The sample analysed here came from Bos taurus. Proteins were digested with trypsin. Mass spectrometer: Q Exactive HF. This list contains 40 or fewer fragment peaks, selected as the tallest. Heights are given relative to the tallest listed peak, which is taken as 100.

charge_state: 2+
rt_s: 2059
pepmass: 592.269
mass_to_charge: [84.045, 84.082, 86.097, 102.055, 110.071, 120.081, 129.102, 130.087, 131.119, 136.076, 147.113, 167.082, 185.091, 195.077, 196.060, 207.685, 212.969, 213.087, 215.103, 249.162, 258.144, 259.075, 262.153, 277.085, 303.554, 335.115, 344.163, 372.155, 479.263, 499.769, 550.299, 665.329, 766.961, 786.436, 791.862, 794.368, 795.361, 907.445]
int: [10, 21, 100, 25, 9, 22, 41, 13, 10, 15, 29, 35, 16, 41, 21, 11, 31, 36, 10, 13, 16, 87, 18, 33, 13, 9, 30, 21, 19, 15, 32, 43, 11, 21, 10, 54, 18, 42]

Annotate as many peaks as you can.
147.113 y1+ +K, 479.263 y4+ +GFQ, 550.299 y5+ +A, 665.329 y6+ +D, 794.368 y7+ +E, 907.445 y8+ +I, 277.085 b2+ +EM(ox), 129.102 y1-H2O+, 130.087 y1-NH3+, 258.144 y2-NH3+, 213.087 b2-CH4SO+, 259.075 b2-H2O+, 372.155 b3-H2O+, 102.055 a1+, 84.045 imm. E-H2O, 84.082 imm. K-NH3, 86.097 imm. L/I, 120.081 imm. F

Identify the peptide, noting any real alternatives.
- EM(ox)IEDAGFQK: very strong

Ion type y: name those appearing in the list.
y1, y4, y5, y6, y7 and y8.

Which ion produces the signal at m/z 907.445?
m/z 907.445 is labelled y8+, which refers to the last 8 residues (IEDAGFQK), charge 1+.

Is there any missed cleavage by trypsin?
Missed sites: 0.

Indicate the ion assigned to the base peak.
m/z 86.097 corresponds to imm. L/I, i.e. the immonium ion of leucine or isoleucine.